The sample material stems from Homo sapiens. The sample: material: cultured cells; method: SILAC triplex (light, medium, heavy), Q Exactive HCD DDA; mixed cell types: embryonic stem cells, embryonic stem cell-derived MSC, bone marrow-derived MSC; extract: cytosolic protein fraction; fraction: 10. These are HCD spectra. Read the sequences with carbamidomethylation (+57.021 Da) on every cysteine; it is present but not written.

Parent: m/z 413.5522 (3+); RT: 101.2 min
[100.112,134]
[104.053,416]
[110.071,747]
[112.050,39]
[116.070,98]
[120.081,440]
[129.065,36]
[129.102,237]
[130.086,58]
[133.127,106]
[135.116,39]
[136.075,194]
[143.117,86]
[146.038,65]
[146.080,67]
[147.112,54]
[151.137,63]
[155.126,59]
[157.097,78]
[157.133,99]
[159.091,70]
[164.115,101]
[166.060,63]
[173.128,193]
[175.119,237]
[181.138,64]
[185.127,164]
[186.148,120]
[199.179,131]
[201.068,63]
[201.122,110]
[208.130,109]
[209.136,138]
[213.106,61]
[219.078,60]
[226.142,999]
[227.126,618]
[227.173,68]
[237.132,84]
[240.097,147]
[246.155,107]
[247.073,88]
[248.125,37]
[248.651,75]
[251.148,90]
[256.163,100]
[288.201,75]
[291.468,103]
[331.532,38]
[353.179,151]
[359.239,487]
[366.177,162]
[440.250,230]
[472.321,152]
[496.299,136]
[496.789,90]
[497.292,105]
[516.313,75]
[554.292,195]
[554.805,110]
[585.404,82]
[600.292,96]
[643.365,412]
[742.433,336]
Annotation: 175.12 y1; 288.20 y2; 359.24 y3; 496.30 y4; 248.65 y4 2+; 643.37 y5; 742.43 y6; 440.25 y7 2+; 496.79 y8 2+; 331.53 y8 3+; 247.07 b2; 219.08 a2; 366.18 DLH internal; 104.05 imm(M); 110.07 imm(H); 120.08 imm(F); 497.29 y8 2+ isotope
Candidate: MDLHVFHALR (near certain)
Modifications: none; Theoretical neutral mass: 1237.6390 Da; Intensity explained: 40%; Bonds covered: 8 of 9; Protein's organism: Homo sapiens